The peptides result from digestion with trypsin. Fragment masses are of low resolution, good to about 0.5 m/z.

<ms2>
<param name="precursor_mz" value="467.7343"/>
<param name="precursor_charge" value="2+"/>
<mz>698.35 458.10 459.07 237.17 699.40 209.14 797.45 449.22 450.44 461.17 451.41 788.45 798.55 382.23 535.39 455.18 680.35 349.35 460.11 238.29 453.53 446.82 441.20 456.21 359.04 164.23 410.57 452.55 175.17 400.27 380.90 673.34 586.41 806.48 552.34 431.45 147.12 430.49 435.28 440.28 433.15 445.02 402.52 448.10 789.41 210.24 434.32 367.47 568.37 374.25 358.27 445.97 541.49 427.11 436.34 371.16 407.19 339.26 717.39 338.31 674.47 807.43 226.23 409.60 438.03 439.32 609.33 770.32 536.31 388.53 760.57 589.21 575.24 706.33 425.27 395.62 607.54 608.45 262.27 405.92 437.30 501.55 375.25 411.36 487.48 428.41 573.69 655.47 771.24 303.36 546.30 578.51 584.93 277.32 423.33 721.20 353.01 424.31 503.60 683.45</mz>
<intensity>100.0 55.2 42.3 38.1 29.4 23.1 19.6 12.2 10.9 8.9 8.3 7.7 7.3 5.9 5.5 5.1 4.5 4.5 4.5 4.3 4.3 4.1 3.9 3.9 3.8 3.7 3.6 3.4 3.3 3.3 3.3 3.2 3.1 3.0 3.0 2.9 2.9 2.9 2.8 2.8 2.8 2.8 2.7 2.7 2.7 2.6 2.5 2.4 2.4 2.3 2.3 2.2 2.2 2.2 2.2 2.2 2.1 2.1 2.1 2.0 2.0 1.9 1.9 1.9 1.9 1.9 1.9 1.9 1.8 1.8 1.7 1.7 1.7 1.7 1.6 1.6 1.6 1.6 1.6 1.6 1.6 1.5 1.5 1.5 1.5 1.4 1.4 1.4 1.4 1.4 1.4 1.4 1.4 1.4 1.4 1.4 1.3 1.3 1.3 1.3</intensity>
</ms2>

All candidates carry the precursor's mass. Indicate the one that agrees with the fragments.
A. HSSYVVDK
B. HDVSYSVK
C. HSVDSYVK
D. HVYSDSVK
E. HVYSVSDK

Best fit: E
Totals of matched b and y ions: 7 for A, 4 for B, 5 for C, 10 for D and 13 for E.

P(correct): 0.99
Peak assignments:
ion	m/z
y1	147.12
a2	209.14
b2	237.17
y3	349.35
b3-H2O	382.23
b3	400.27
y5	535.39
y5 isotope	536.31
b5-H2O	568.37
b5	586.41
b6	673.34
y6-H2O	680.35
y6	698.35
y6 isotope	699.40
b7	788.45
b7 isotope	789.41
y7	797.45
y7 isotope	798.55